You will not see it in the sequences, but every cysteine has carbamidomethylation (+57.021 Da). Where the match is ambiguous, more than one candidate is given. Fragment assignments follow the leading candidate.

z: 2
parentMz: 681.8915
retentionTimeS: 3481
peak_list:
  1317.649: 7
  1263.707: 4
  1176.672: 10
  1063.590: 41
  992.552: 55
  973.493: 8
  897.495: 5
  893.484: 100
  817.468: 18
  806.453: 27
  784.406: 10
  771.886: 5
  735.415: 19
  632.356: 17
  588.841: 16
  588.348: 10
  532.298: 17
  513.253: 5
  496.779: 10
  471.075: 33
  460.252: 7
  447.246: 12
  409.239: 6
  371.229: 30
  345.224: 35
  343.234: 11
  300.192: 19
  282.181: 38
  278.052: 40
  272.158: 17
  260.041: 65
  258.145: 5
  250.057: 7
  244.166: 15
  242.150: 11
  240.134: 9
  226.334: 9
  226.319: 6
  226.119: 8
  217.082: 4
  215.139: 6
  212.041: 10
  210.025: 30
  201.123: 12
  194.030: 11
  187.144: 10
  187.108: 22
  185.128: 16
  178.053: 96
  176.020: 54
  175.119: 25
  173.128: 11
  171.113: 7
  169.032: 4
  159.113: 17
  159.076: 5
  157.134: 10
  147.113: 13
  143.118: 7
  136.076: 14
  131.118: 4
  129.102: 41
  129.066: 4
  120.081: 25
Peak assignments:
m/z 120.081: immonium F
m/z 143.118: internal-AV-28
m/z 157.134: internal-LA-28
m/z 159.076: internal-SA
m/z 159.113: a2
m/z 171.113: internal-AV
m/z 173.128: internal-SL-28
m/z 175.119: y1
m/z 185.128: internal-LA
m/z 187.108: b2
m/z 201.123: internal-SL
m/z 240.134: internal-AVS-18
m/z 258.145: internal-AVS
m/z 272.158: internal-SLA
m/z 282.181: b3-18
m/z 300.192: b3
m/z 343.234: a4
m/z 345.224: y3
m/z 371.229: b4
m/z 447.246: y8^2+
m/z 460.252: y4
m/z 496.779: y9^2+
m/z 532.298: y10^2+
m/z 588.348: y5
m/z 588.841: y11^2+
m/z 632.356: y12^2+
m/z 735.415: y6
m/z 806.453: y7
m/z 893.484: y8
m/z 992.552: y9
m/z 1063.590: y10
m/z 1176.672: y11
m/z 1263.707: y12
Peptide candidates:
  VSLAVSAFKDGLR	99%
Formula: C61H103N17O18 | Mass error: +1.3 ppm | Explained intensity: 54% | Backbone bonds with an ion: 11 of 12 | Species: Rattus norvegicus | Neutral mass: 1361.768 Da | Stretches of unproven order: G11-L12

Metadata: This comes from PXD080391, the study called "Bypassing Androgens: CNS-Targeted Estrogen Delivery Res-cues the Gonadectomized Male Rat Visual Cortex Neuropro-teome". Origin (species): Rattus norvegicus. Recorded for this sample: strain: Brown Norway; material: visual cortex; treatment: orchiectomy. Cleavage enzyme: trypsin. Spectrometer: Orbitrap Exploris 480.